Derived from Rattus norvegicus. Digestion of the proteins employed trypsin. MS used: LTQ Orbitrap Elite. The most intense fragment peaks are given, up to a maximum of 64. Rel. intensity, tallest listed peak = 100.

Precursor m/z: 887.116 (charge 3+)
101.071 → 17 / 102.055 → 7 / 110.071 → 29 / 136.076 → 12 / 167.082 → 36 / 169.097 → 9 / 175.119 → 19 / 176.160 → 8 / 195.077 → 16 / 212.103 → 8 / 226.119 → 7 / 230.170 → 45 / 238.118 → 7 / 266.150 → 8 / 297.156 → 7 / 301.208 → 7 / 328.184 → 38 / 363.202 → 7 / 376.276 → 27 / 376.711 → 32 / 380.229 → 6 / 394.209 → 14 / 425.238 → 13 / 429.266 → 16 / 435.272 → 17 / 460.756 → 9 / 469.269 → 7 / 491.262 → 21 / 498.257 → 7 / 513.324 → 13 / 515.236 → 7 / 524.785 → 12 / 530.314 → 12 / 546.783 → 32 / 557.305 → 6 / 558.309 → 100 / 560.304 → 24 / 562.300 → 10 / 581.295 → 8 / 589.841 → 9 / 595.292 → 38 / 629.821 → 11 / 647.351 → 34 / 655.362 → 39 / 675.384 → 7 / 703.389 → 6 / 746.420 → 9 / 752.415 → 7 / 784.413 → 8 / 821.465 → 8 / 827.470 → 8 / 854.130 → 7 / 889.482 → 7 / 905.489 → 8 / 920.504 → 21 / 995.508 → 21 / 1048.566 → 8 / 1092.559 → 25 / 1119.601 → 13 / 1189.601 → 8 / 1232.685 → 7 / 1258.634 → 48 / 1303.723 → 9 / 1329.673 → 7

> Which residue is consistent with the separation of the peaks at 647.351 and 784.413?
The spacing of 137.062 matches histidine (H), whose residue mass is 137.059.

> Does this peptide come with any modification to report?
Yes, modified as follows: a TMT 6/10/11-plex tag on the N-terminus and phosphorylation on S13.

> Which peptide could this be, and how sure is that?
[+229.1629]-AQEPPPAQALAPS[+79.9663]PPNHPDIFR 99%

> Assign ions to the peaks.
101.07: imm. Q; 102.06: imm. E; 110.07: imm. H; 169.10: int PA; 175.12: y1; 212.10: int PN; 230.17: cleaved tag; 266.15: int PPA; 297.16: int PAQ; 301.21: b1; 363.20: int PPPA; 394.21: int PPAQ; 429.27: b2; 435.27: y3; 491.26: int PPPAQ; 498.26: y8^2; 530.31: a3; 546.78: y9^2; 558.31: b3; 562.30: int PPPAQA; 581.30: y10-H3PO4^2; 629.82: y11-H3PO4^2; 647.35: y5; 655.36: b4; 752.42: b5; 784.41: y6; 920.50: b7; 995.51: y8; 1048.57: b8; 1092.56: y9; 1119.60: b9; 1232.69: b10; 1258.63: y11-H3PO4; 1303.72: b11; 1329.67: y12-H3PO4

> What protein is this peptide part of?
Histone-lysine N-methyltransferase 2D (Kmt2d, A0A0G2JVD6), residues 2307 to 2328.

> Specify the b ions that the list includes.
b1, b2, b3, b4, b5, b7, b8, b9, b10 and b11.

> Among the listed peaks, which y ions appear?
y1, y3, y5, y6, y8 and y9.